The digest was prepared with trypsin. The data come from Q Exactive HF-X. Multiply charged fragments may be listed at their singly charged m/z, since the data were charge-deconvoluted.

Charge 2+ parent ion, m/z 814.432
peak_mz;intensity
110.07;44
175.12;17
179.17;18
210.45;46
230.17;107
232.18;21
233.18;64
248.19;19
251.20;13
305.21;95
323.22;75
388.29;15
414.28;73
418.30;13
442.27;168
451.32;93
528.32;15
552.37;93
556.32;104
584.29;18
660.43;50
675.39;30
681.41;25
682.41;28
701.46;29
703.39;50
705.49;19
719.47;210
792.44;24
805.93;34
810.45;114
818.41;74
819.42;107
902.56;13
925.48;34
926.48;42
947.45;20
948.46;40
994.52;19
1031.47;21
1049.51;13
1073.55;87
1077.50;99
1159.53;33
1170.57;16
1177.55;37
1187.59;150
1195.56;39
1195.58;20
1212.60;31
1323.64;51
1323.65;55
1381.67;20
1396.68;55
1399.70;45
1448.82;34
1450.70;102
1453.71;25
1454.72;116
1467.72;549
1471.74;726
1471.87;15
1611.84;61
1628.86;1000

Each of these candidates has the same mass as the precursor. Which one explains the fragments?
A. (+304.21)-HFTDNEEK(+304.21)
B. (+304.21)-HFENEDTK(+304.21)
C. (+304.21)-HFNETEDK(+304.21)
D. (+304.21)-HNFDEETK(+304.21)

Selected: D, (+304.21)-HNFDEETK(+304.21). Count the b and y ions that match: 3 for A, 4 for B, 5 for C and 11 for D.

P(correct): 0.99
Ions assigned:
451.32,y1 +K(+304.21)
552.37,y2 +T
681.41,y3 +E
810.45,y4 +E
925.48,y5 +D
442.27,b1 +(+304.21)-H
556.32,b2 +N
703.39,b3 +F
818.41,b4 +D
947.45,b5 +E
1177.55,b7 +ET
792.44,y4-H2O
1159.53,b7-H2O
414.28,a1
528.32,a2
675.39,a3
805.93,precursor-NH3++
110.07,imm(H)
305.21,tag ion